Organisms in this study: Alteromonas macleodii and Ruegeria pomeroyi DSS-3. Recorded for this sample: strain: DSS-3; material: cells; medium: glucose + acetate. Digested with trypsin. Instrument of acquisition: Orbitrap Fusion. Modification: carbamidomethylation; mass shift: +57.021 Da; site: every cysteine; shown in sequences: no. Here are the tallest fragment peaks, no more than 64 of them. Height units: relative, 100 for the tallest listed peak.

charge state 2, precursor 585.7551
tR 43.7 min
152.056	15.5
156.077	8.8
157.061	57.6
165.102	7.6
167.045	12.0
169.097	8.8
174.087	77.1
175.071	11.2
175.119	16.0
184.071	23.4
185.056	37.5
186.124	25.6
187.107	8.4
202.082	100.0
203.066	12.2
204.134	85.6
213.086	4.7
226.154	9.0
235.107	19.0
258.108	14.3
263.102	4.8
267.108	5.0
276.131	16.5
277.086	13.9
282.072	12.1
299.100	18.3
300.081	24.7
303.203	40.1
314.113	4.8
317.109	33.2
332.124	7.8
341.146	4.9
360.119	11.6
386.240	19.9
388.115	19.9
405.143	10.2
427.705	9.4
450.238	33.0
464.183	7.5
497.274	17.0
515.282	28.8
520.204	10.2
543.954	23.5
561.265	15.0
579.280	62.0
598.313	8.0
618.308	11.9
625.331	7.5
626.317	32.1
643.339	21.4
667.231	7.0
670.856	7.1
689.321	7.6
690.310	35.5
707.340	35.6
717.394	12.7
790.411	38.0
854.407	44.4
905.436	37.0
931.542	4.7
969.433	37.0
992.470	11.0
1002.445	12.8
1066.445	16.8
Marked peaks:
204.134,y2 +GK
303.203,y3 +V
450.238,y4 +M[+15.9949]
579.280,y5 +E
707.340,y6 +Q
854.407,y7 +F
427.705,y7++
969.433,y8 +D
202.082,b2 +NS
317.109,b3 +D
186.124,y2-H2O
187.107,y2-NH3
386.240,y4-CH4SO
515.282,y5-CH4SO
561.265,y5-H2O
643.339,y6-CH4SO
690.310,y6-NH3
790.411,y7-CH4SO
905.436,y8-CH4SO
992.470,y9-CH4SO
184.071,b2-H2O
185.056,b2-NH3
299.100,b3-H2O
300.081,b3-NH3
174.087,a2
175.071,int SD-CO
203.066,int SD
235.107,int DF-CO
258.108,int QE
263.102,int DF
277.086,int EM[+15.9949]
405.143,int QEM[+15.9949]
520.204,int DFQE
Sequences that fit:
- NSDFQEM[+15.9949]VGK, probability 0.90
Calculated mass: 1169.5023 Da
Precursor error: -5.7 ppm
Source protein: Elongation factor Ts (tsf, Q5LRZ5)